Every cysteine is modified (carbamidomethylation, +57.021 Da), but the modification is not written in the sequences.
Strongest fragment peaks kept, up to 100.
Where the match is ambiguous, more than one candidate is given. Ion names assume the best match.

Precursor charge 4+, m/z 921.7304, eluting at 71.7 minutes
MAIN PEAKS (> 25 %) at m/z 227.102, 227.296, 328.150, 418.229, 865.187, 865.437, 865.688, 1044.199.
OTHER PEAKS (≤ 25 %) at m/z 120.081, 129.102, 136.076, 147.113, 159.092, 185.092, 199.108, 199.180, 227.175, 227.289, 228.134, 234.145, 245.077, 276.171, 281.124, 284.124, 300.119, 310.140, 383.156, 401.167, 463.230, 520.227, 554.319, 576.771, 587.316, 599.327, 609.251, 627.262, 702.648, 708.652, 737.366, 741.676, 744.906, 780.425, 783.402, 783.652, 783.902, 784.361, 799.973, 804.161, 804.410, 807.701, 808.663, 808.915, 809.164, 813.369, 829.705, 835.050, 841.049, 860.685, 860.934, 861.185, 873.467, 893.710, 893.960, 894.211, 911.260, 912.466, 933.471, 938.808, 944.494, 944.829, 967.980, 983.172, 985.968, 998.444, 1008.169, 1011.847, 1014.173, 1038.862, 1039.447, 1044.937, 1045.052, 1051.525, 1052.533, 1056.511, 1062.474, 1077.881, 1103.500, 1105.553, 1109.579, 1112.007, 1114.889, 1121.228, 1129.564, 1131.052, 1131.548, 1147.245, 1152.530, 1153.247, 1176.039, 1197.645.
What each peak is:
  147.113 y1
  234.145 y2
  418.229 y4
  873.467 y9
  1197.645 y12
  599.327 y12^2+
  744.906 y14^2+
  587.316 y16^3+
  1045.052 y19^2+
  944.494 y25^3+
  1011.847 y27^3+
  1044.199 y28^3+
  1077.881 y29^3+
  1153.247 y31^3+
  865.187 y31^4+
  227.175 b2
  554.319 b5
  129.102 y1-18
  199.180 a2
  284.124 internal ADP
  300.119 internal PSD
  310.140 internal PET-18
  328.150 internal PET
  401.167 internal TPSD
  627.262 internal PETPSD
  120.081 immonium F
  136.076 immonium Y
  159.092 immonium W
  865.437 y31^4+ M+1
  865.688 y31^4+ M+2
Shortlist:
1. LLPETPSDPFAIWQITDRDYKPQVGVIADPSSK [0.90]
Formula: C168H259N41O52
Monoisotopic mass: 3682.8883 Da
Precursor error: +1.1 ppm
Explained intensity: 57%
Cleavages seen: 13 of 32
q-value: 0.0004
Protein's organism: Homo sapiens
Residues whose order the peaks leave open: P3-E4, S7-D8, P9-Q14, I15-D17, R18-D19, Y20-K21, P22-V24, G25-D29, P30-S31

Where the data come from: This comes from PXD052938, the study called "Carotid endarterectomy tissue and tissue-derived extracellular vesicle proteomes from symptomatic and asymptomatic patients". Material from Homo sapiens was analysed. Carotid endarterectomy specimens from symptomatic and asymptomatic patients were dissected into the maximally diseased plaque zone and adjacent marginal zones. Extracellular vesicles were isolated from each region and profiled by label-free proteomics alongside a subset of intact tissues. The aim is to see how the plaque vesicle proteome differs by symptom status and tissue region. The peptides come from proteins digested with trypsin. Instrument used: Orbitrap Exploris 480. Fragmentation used: HCD.